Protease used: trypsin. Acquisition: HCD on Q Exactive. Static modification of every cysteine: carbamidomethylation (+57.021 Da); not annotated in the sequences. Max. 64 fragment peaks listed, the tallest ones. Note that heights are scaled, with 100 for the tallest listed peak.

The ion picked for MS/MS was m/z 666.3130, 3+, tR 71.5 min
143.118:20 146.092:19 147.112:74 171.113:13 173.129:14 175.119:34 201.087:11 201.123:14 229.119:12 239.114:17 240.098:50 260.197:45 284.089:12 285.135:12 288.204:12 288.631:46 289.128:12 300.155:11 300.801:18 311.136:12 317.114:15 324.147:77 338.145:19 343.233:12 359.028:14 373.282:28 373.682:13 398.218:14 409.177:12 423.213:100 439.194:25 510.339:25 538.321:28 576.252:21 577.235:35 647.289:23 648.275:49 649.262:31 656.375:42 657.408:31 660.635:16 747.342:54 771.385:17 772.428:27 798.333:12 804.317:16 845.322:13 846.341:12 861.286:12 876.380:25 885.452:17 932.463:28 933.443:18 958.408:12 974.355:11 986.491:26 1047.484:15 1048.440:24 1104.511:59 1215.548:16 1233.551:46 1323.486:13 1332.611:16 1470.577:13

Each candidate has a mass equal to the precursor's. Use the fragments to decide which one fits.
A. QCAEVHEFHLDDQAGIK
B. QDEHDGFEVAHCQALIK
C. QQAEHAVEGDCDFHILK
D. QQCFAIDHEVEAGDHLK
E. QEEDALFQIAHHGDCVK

Option C, QQAEHAVEGDCDFHILK. Matched fragment ions of the b and y series: 3 for A, 3 for B, 11 for C, 2 for D and 2 for E.

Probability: 0.99
Peak labels: [(143.12, "int(AV-CO)"), (147.11, "y1"), (171.11, "int(AV)"), (201.09, "int(AE)"), (201.12, "int(VE-CO)"), (229.12, "int(VE)"), (239.11, "b2-H2O"), (240.10, "b2-NH3"), (260.20, "y2"), (285.14, "int(FH)"), (288.63, "b5-H2O++"), (300.16, "int(AVE)"), (311.14, "b3-NH3"), (324.15, "b6-H2O++"), (338.15, "int(AEH)"), (373.28, "y3"), (373.68, "b7-H2O++"), (398.22, "int(FHI)"), (439.19, "b4-H2O"), (510.34, "y4"), (576.25, "b5-H2O"), (577.24, "b5-NH3"), (647.29, "b6-H2O"), (648.28, "b6-NH3"), (657.41, "y5"), (660.64, "p-NH3+++"), (747.34, "b7-NH3"), (772.43, "y6"), (804.32, "b14-NH3++"), (876.38, "b8-NH3"), (932.46, "y7"), (1047.48, "y8"), (1048.44, "b10-NH3"), (1104.51, "y9"), (1215.55, "y10-H2O"), (1233.55, "y10"), (1323.49, "b12-NH3"), (1332.61, "y11"), (1470.58, "b13-NH3")]